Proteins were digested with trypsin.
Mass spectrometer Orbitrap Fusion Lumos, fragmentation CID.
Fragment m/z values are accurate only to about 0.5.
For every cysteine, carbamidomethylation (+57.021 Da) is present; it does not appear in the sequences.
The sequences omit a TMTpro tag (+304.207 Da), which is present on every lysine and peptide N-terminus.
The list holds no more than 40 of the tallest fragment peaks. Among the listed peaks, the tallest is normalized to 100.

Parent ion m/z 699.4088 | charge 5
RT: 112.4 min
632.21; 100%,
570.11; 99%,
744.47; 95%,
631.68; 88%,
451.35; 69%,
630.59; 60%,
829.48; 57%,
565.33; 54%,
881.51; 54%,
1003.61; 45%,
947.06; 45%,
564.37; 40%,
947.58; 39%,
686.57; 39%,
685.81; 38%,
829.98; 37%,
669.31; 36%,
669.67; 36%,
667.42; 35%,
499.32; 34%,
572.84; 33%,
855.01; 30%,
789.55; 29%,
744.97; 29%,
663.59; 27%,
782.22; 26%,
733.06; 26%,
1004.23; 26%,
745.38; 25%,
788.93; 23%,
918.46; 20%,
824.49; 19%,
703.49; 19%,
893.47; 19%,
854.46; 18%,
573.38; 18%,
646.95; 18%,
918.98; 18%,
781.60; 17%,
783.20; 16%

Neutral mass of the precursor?
Evaluating 5 × (m/z − 1.00728) gives 3492.008 Da.

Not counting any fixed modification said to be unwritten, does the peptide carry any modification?
No, nothing to report.

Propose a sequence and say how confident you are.
LKLEAELGNMQGLVEDFKNK
Match confidence: almost certain, 99%
Other contenders: none found

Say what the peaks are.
{"y1": 451.35, "y2": 565.33, "y5(2+)": 630.59, "y10(2+)": 893.47, "b6(2+)": 646.95, "b7(2+)": 703.49, "b9(2+)": 788.93, "b10(2+)": 854.46, "b11(2+)": 918.46, "b12(2+)": 947.06, "b13(2+)": 1003.61}

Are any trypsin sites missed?
Missed sites: 2, after K2 and K18.

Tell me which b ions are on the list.
b6, b7, b9, b10, b11, b12 and b13.

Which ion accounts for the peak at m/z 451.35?
The signal at m/z 451.35 corresponds to y1, namely the last residue (K), charge 1+.